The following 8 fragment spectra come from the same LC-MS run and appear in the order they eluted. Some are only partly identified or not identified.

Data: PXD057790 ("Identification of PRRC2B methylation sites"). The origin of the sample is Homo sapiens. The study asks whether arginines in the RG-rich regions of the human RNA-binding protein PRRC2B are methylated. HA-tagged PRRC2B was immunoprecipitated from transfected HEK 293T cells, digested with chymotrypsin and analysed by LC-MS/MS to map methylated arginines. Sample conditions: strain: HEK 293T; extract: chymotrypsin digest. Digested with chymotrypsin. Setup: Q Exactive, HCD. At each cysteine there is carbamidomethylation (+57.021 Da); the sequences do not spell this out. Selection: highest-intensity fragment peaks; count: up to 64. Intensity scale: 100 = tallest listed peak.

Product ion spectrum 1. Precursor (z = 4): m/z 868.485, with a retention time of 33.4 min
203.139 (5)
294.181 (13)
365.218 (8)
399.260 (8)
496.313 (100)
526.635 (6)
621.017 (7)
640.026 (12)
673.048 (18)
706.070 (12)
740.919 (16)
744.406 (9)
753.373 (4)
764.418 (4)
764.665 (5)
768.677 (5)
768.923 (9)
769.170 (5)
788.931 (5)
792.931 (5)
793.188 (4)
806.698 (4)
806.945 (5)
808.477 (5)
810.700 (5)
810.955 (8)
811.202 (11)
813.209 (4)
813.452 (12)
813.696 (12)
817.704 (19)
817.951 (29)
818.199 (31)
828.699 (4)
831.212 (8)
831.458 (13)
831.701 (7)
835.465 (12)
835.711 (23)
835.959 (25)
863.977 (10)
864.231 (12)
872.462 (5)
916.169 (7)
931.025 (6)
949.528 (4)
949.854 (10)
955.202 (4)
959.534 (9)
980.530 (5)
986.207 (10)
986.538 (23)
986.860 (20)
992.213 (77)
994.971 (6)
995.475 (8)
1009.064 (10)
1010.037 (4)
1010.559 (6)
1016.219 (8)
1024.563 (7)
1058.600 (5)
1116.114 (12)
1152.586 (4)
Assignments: 203.139 is y2 +AL, 399.260 is y4 +PV, 496.313 is y5 +P, 872.462 is b7, 740.919 is b12++, 526.635 is b13+++ +P, 931.025 is b16++ +PSV, 621.017 is b16+++, 959.534 is b17++ +G, 640.026 is b17+++, 1009.064 is b18++ +V, 673.048 is b18+++, 1058.600 is b19++ +V, 706.070 is b19+++, 1116.114 is b20++ +D, 744.406 is b20+++, 949.528 is b25+++, 992.213 is b26+++ +Q, 1024.563 is b27+++ +P, 986.538 is y19-H2O++, 1010.559 is b8-H2O, 863.977 is precursor-NH3++++, 294.181 is PPV internal, 365.218 is PPVA internal, 864.231 is precursor-NH3++++ isotope, 949.854 is b25+++ isotope
Proposed sequence: RKESQKDRKNPLPPSVGVVDKKEETQPPVAL selected as M+1 (0.90)
Cleavages seen: 12 of 30
Species: Homo sapiens
Measured neutral mass: 3469.911 Da (M+1 peak)
Order not fixed by the main ion series: R1-D7, R8-L12, P14-V16, K21-T25, P28-V29, A30-L31

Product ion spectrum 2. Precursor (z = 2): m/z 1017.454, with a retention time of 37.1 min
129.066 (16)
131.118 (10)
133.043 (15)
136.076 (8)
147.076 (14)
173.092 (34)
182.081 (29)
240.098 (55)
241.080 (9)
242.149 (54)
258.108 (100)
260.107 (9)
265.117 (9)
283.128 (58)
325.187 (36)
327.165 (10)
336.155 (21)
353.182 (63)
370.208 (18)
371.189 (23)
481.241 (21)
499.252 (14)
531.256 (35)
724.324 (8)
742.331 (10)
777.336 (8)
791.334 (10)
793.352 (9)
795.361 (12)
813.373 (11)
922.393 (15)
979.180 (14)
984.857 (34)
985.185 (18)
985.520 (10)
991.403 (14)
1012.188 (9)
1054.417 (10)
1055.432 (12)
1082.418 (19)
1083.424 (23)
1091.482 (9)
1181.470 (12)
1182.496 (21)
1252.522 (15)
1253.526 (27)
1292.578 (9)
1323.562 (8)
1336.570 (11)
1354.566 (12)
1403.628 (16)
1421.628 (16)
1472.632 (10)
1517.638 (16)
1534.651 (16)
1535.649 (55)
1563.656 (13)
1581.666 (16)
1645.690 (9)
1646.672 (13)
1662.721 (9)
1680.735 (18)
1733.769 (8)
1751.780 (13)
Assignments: 182.081 is y1 +Y, 283.128 is y2 +T, 1323.562 is y11, 1535.649 is y13 +PD, 258.108 is b2 +EQ, 371.189 is b3 +I, 499.252 is b4 +Q, 481.241 is b8++, 1292.578 is b11 +TN(+0.98)D, 1421.628 is b12 +E, 1581.666 is b13 +C, 791.334 is b13++, 1680.735 is b14 +V, 1751.780 is b15 +A, 265.117 is y2-H2O, 336.155 is y3-H2O, 1517.638 is y13-H2O, 1645.690 is y14-H2O, 1646.672 is y14-NH3, 240.098 is b2-H2O, 241.080 is b2-NH3, 353.182 is b3-H2O, 1403.628 is b12-H2O, 1563.656 is b13-H2O, 1662.721 is b14-H2O, 1733.769 is b15-H2O, 173.092 is AT internal, 242.149 is QI internal, 260.107 is CV internal, 370.208 is QIQ internal, 133.043 is immonium C(cam), 136.076 is immonium Y
Proposed sequence: EQIQPDLHTN(+0.98)DECVATY (0.90)
Cleavages seen: 11 of 16
Species: Homo sapiens
Measured neutral mass: 2032.893 Da
Order not fixed by the main ion series: E1-Q2, P5-D6, L7-H8, T9-D11

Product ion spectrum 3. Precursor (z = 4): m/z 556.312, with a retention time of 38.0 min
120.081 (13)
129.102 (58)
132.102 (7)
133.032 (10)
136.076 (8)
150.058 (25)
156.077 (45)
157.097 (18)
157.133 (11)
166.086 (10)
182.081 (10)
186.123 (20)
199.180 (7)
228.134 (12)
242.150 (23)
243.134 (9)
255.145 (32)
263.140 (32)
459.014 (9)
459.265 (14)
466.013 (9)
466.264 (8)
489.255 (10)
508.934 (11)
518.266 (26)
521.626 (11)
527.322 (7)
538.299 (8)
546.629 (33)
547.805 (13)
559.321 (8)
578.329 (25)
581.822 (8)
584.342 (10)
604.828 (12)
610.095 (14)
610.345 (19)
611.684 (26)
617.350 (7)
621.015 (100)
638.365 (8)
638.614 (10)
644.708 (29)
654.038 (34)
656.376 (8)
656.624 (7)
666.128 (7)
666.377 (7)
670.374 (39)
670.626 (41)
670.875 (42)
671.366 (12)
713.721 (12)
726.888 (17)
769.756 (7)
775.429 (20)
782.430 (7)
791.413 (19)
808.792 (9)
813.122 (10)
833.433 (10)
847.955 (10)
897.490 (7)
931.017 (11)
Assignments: 166.086 is y1 +F, 604.828 is y11++, 726.888 is y13++ +IM, 791.413 is y14++ +E, 847.955 is y15++ +I, 897.490 is y16++ +V, 186.123 is b2 +GK, 527.322 is b5 +IEV, 120.081 is immonium F
Proposed sequence: GKIEVIEIMTDRGSGKKRGF selected as M+1 (0.90)
Cleavages seen: 7 of 19
Measured neutral mass: 2221.219 Da (M+1 peak)
Order not fixed by the main ion series: G1-K2, I3-E4, I8-M9, T10-G19

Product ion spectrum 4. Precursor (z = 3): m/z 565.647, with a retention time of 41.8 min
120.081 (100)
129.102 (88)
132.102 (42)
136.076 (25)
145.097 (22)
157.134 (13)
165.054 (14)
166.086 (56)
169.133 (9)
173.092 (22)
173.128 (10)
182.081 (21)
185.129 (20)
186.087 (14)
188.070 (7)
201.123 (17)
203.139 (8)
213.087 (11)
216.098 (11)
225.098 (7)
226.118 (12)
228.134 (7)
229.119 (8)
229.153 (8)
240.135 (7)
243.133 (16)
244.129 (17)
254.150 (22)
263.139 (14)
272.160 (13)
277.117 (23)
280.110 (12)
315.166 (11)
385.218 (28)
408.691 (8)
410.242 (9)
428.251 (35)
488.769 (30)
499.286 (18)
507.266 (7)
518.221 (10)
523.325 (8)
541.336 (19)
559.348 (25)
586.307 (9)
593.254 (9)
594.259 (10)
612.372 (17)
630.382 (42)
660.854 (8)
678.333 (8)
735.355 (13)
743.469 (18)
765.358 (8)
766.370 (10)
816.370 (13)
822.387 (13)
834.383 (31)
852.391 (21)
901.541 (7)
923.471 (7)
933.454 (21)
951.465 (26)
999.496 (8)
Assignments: 132.102 is y1 +L, 203.139 is y2 +A, 559.348 is y5 +DKI, 630.382 is y6 +A, 743.469 is y7 +L, 186.087 is b2 +AN, 507.266 is b5 +IAH, 678.333 is b7 +GN, 765.358 is b8 +S, 852.391 is b9 +S, 951.465 is b10 +V, 185.129 is y2-H2O, 541.336 is y5-H2O, 612.372 is y6-H2O, 834.383 is b9-H2O, 933.454 is b10-H2O, 923.471 is a10, 315.166 is ADK internal, 428.251 is LADK internal
Proposed sequence: ANIAHGNSSVLADKIAL selected as M+1 (0.99)
Cleavages seen: 10 of 16
Species: Homo sapiens
Measured neutral mass: 1693.919 Da (M+1 peak)
Order not fixed by the main ion series: A1-N2, I3-H5, G6-N7, D13-I15

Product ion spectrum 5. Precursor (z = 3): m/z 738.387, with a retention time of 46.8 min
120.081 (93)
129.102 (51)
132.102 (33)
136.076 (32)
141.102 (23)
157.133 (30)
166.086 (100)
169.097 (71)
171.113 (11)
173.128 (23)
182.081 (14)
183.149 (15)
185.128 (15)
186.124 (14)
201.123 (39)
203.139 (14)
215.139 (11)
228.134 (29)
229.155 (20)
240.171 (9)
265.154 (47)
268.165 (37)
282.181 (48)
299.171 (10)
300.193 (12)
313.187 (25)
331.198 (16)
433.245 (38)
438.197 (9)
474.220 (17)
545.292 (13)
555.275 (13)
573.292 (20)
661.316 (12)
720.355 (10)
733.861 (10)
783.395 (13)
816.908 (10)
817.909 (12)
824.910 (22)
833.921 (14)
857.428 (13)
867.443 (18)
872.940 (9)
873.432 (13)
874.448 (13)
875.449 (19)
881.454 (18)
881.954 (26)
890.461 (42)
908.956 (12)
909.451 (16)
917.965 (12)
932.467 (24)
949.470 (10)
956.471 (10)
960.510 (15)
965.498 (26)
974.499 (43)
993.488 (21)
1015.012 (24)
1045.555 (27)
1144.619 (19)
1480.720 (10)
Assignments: 166.086 is y1 +F, 265.154 is y2 +V, 433.245 is y4 +PA, 875.449 is y17++, 201.123 is b2 +IS, 300.193 is b3 +V, 993.488 is b9, 733.861 is b14++, 783.395 is b15++ +V, 833.921 is b16++ +T, 890.461 is b17++ +L, 974.499 is b19++ +PA, 282.181 is b3-H2O, 661.316 is b6-H2O, 824.910 is b16-H2O++, 881.454 is b17-H2O++, 881.954 is b17-NH3++, 965.498 is b19-H2O++, 173.128 is a2, 141.102 is PA-CO internal, 169.097 is PA internal, 171.113 is AV internal, 186.124 is KG internal, 215.139 is TL internal, 268.165 is PAV internal, 120.081 is immonium F, 136.076 is immonium Y
Proposed sequence: ISVYSEKGESSGKNVTLPAVF selected as M+1 (0.99)
Cleavages seen: 10 of 20
Species: Homo sapiens
Measured neutral mass: 2212.139 Da (M+1 peak)
Order not fixed by the main ion series: I1-S2, S5-E9, S10-N14, P18-A19

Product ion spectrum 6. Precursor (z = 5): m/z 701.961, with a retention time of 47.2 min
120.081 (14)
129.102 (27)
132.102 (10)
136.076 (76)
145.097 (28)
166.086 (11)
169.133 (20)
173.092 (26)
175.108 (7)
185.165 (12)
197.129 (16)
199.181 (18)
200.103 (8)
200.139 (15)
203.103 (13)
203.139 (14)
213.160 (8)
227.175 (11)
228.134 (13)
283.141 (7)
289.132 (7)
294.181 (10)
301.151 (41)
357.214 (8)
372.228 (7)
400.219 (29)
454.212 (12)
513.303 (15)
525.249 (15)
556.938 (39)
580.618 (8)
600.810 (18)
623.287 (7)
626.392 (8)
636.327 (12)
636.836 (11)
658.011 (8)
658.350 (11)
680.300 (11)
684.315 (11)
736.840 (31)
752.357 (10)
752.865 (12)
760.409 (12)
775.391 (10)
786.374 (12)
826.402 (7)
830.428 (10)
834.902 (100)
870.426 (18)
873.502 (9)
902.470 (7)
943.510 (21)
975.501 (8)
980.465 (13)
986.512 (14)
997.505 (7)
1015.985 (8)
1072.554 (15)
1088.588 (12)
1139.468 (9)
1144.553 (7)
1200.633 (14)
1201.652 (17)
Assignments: 166.086 is y1 +F, 294.181 is y2 +K, 454.212 is y3 +C, 525.249 is y4 +A, 775.391 is y6 +HI, 680.300 is y11++, 736.840 is y12++ +L, 786.374 is y13++ +V, 834.902 is y14++ +P, 556.938 is y14+++, 870.426 is y15++ +A, 580.618 is y15+++, 980.465 is y17++ +GY, 1015.985 is y18++ +A, 997.505 is y27+++, 173.092 is b2 +TA, 301.151 is b3 +Q, 400.219 is b4 +V, 513.303 is b5 +I, 626.392 is b6 +I, 283.141 is b3-H2O, 145.097 is a2, 169.133 is PV-CO internal, 185.165 is VI-CO internal, 197.129 is PV internal, 199.181 is II-CO internal, 200.103 is AQ internal, 200.139 is QV-CO internal, 213.160 is VI internal, 227.175 is II internal, 228.134 is QV internal, 289.132 is CK internal, 120.081 is immonium F, 136.076 is immonium Y
Proposed sequence: TAQVIILNHPGQISAGYAPVLDCHTAHIACKF selected as M+3 (0.80); TAQVIILN(+0.98)HPGQISAGYAPVLDCHTAHIACKF selected as M+2 (0.15)
The extra dalton could be deamidation or an isotope peak.
Species: Homo sapiens
Measured neutral mass: 3504.769 Da (M+3 peak)

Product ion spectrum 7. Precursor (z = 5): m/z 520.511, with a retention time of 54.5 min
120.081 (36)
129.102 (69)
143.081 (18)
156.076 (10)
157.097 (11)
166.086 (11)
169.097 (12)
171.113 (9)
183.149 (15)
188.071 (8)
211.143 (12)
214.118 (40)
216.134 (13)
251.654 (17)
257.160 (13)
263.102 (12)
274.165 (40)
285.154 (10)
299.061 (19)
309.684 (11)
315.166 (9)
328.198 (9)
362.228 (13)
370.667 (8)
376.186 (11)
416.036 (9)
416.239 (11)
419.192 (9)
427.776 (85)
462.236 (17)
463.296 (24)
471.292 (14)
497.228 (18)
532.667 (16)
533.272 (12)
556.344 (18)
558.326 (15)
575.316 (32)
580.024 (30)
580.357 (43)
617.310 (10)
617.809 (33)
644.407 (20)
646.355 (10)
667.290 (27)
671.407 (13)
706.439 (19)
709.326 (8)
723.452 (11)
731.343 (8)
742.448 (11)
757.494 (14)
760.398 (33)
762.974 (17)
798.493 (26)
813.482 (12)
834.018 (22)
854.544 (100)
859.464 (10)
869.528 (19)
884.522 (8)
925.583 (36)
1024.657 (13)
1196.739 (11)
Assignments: 644.407 is y5, 757.494 is y6 +I, 854.544 is y7 +P, 427.776 is y7++, 925.583 is y8 +A, 463.296 is y8++, 1024.657 is y9 +V, 1196.739 is y11 +TA, 706.439 is y13++ +SK, 471.292 is y13+++, 762.974 is y14++ +I, 798.493 is y15++ +A, 532.667 is y15+++, 834.018 is y16++ +A, 556.344 is y16+++, 869.528 is y17++ +A, 580.024 is y17+++, 315.166 is b3 +AKD, 462.236 is b4 +F, 575.316 is b5 +L, 646.355 is b6 +A, 760.398 is b8 +GG, 859.464 is b9 +V, 129.102 is GV-CO internal, 143.081 is AA internal, 157.097 is GV internal, 169.097 is AP internal, 171.113 is VA internal, 183.149 is PI-CO internal, 211.143 is PI internal, 214.118 is GGV internal, 216.134 is SK internal, 263.102 is DF internal, 285.154 is AGGV internal, 376.186 is DFL internal, 723.452 is PIERVK internal, 120.081 is immonium F, 580.357 is y17+++ isotope
Proposed sequence: AKDFLAGGVAAAISKTAVAPIERVKL selected as M+2 (0.99)
Cleavages seen: 16 of 25
Species: Homo sapiens
Measured neutral mass: 2597.519 Da (M+2 peak)
Order not fixed by the main ion series: A1-D3, S14-K15, T16-A17, E22-L26

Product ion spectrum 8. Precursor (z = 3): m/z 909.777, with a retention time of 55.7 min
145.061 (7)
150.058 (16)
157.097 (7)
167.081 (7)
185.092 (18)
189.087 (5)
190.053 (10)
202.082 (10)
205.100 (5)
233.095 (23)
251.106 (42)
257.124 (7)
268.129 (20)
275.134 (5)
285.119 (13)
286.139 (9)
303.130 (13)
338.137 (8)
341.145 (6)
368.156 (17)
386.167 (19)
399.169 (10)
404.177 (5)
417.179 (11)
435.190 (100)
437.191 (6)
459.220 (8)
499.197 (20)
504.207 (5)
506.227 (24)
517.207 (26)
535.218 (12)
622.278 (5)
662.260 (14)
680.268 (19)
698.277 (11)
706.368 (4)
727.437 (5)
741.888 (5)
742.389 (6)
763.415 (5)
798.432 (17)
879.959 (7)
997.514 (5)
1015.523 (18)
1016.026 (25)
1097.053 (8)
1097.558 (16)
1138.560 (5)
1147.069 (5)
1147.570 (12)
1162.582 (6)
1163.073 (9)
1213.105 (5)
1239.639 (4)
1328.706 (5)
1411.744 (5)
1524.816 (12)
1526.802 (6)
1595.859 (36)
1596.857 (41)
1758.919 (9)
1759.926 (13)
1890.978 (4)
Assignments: 150.058 is y1 +M, 251.106 is y2 +T, 338.137 is y3 +S, 435.190 is y4 +P, 506.227 is y5 +A, 1015.523 is y19++, 1097.053 is y20++ +Y, 1162.582 is y21++ +M, 1213.105 is y22++ +T, 145.061 is b2 +SG, 202.082 is b3 +G, 303.130 is b4 +T, 404.177 is b5 +T, 535.218 is b6 +M, 698.277 is b7 +Y, 1147.069 is b22++, 233.095 is y2-H2O, 417.179 is y4-H2O, 285.119 is b4-H2O, 386.167 is b5-H2O, 517.207 is b6-H2O, 680.268 is b7-H2O, 1138.560 is b22-NH3++, 275.134 is a4, 157.097 is PS-CO internal, 167.081 is PS-H2O internal, 185.092 is PS internal, 189.087 is ST internal, 268.129 is PST-H2O internal, 286.139 is PST internal, 1016.026 is y19++ isotope, 1097.558 is y20++ isotope, 1147.570 is b22++ isotope, 1163.073 is y21++ isotope
Proposed sequence: SGGTTMYPGIADRMQKEITALAPSTM (0.90)
Cleavages seen: 11 of 25
Measured neutral mass: 2726.309 Da
Order not fixed by the main ion series: S1-G2, P8-L21